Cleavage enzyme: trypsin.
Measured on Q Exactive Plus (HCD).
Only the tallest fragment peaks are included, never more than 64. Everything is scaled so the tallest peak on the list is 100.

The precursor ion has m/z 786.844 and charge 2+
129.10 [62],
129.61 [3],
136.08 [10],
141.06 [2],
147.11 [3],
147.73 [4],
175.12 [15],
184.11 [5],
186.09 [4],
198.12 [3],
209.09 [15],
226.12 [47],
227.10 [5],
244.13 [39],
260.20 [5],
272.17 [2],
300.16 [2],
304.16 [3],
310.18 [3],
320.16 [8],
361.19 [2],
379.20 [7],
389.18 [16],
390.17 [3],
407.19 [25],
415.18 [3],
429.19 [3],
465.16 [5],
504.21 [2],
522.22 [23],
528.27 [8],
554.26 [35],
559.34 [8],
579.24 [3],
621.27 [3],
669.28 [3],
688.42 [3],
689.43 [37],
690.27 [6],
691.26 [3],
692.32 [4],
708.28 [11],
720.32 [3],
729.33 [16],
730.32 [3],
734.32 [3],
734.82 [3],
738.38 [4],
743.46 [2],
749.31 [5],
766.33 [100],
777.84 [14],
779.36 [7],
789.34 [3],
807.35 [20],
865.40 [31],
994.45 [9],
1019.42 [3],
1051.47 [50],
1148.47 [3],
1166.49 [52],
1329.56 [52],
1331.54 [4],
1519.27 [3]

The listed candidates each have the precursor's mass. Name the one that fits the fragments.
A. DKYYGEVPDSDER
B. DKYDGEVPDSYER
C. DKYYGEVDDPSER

B, which is DKYDGEVPDSYER.

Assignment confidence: 0.99
Peak identities: imm Y (136.08), y1 (175.12), b2-H2O (226.12), b2-NH3 (227.10), b2 (244.13), y2 (304.16), a3 (379.20), b3-H2O (389.18), b3 (407.19), int YDGE (465.16), b4-H2O (504.21), b4 (522.22), y4 (554.26), b5 (579.24), y5 (669.28), b6-H2O (690.27), b6-NH3 (691.26), b6 (708.28), y12-H2O 2+ (720.32), y12 2+ (729.33), y6-NH3 (749.31), y6 (766.33), p-H2O 2+ (777.84), a7 (779.36), b7-H2O (789.34), b7 (807.35), y7 (865.40), y8 (994.45), b9 (1019.42), y9 (1051.47), y10-H2O (1148.47), y10 (1166.49), y11 (1329.56)